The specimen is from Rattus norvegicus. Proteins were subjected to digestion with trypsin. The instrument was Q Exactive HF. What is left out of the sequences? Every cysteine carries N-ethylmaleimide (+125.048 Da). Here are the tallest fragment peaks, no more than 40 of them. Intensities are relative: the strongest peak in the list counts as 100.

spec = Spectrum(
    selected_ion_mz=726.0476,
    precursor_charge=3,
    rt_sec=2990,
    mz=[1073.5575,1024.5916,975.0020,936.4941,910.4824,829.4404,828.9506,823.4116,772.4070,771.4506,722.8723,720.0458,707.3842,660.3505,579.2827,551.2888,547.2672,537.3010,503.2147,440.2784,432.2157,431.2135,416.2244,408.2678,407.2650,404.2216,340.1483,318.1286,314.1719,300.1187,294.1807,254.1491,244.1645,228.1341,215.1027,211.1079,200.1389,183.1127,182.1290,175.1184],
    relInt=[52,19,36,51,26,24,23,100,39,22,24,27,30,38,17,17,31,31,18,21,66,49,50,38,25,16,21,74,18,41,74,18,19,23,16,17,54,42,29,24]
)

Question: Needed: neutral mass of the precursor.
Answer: That works out to 2175.121 Da: (m/z − 1.00728) × 3.

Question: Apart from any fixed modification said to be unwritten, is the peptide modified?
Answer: None to report.

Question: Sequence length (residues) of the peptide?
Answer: A total of 18 residues.

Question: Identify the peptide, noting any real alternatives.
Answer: QVEYLVNEKHIYLMPSGR (prob. 99%)

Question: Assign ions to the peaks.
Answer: {"y_1+": 175.1184, "a_2+": 200.1389, "b_2-NH3+": 211.1079, "b_2+": 228.1341, "b_3-NH3+": 340.1483, "y_4+": 416.2244, "b_4-NH3+": 503.2147, "y_5+": 547.2672, "y_6+": 660.3505, "p-H2O+++": 720.0458, "y_12++": 722.8723, "y_13++": 772.4070, "y_7+": 823.4116, "y_14++": 828.9506, "y_15++": 910.4824, "y_8+": 936.4941, "y_16++": 975.0020, "y_9+": 1073.5575}

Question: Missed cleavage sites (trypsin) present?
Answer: It contains 1, located after K9.

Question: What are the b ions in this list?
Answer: b2.

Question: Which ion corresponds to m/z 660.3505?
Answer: The peak at m/z 660.3505 is the ion y_6+, which here means the last 6 residues (LMPSGR), charge 1+.